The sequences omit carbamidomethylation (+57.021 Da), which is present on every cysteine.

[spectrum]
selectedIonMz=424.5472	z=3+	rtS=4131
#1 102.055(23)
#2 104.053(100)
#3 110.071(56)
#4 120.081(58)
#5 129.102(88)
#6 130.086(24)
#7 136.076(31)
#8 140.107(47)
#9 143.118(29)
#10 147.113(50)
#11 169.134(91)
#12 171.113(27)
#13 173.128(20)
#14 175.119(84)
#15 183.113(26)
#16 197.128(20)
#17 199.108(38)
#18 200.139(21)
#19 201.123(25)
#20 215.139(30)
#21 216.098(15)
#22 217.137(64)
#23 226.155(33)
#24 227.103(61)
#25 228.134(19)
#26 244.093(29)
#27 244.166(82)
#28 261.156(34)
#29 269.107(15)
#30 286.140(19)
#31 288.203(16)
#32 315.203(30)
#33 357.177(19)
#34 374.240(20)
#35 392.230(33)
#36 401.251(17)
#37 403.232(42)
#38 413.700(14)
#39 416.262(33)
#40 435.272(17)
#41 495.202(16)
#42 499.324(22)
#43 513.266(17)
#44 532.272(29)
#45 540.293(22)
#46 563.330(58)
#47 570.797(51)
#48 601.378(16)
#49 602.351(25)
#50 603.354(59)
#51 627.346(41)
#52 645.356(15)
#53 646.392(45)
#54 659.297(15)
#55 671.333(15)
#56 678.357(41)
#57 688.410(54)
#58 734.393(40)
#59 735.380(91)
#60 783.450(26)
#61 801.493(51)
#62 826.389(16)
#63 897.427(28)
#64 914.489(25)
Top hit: MPEMHFK(prop)APK, probability 90%
Modified residues: propionylation on K7; Formula: C58H90N14O14S2; Precursor mass error: -0.4 ppm; Explained intensity: 37%; Cleavages seen: 8 of 9; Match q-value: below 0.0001; Neutral mass: 1270.620 Da; Stretches of unproven order: P2-E3
Assignments: imm. E (102.06); imm. M (104.05); imm. H (110.07); imm. F (120.08); y1-H2O+ (129.10); y1-NH3+ (130.09); y1+ (147.11); y2-H2O+ (226.16); y2+ (244.17); y3+ (315.20); y6++ (392.23); internal FK(prop)A (403.23); internal PEMH (495.20); y4+ (499.32); y8-H2O++ (513.27); internal HFK(prop)A (540.29); y9++ (570.80); y5+ (646.39); y6+ (783.45); internal PEMHFK(prop) (826.39); y7+ (914.49)

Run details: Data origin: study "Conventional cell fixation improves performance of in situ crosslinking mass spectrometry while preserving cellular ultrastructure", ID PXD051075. The study covers Escherichia coli and Homo sapiens. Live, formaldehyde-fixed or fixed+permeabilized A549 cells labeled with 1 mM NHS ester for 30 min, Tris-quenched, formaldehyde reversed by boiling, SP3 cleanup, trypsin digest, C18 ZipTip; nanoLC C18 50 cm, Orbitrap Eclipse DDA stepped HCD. Sample details: strain: A549; material: cells; treatment: no fixation; dose: 1 mM labeling reagent; time: 30 min labeling; medium: Ham's F-12K with 10% FBS. Proteins were subjected to digestion with trypsin. The instrument in this experiment was Orbitrap Eclipse; ions were fragmented by HCD.